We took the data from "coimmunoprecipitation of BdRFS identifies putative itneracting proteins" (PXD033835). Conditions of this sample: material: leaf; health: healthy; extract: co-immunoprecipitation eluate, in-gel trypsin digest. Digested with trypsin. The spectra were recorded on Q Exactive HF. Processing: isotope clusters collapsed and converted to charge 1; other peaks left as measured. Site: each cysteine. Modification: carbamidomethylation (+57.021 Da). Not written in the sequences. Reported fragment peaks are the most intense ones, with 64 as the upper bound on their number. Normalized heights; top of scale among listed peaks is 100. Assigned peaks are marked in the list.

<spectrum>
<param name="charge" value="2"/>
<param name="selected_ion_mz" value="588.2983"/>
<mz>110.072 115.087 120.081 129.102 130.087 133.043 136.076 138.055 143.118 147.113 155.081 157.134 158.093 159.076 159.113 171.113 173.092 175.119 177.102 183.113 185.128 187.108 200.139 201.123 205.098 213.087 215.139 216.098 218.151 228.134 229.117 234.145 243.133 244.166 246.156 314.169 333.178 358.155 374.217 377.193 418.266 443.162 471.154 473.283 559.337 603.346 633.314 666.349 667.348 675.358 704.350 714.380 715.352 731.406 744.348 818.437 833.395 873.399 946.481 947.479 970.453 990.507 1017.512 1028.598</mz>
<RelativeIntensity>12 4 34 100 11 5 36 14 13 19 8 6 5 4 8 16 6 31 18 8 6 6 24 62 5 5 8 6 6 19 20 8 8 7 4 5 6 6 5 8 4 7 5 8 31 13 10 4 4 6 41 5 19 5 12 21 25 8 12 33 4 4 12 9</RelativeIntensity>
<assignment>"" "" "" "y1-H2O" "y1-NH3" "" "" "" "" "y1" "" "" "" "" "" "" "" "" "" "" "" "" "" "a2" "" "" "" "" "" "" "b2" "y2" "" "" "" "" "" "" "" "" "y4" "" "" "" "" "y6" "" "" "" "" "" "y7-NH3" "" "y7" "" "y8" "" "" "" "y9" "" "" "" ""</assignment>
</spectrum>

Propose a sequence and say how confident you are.
- DLESQANALSK	99%

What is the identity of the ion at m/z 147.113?
The peak at m/z 147.113 is assigned to y1, which represents the last residue (K), charge 1+.

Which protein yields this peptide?
Prefoldin subunit 6 (LOC100821619, I1HZ71), residues 18 to 28.

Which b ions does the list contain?
b2.

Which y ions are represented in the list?
y1, y2, y4, y6, y7, y8 and y9.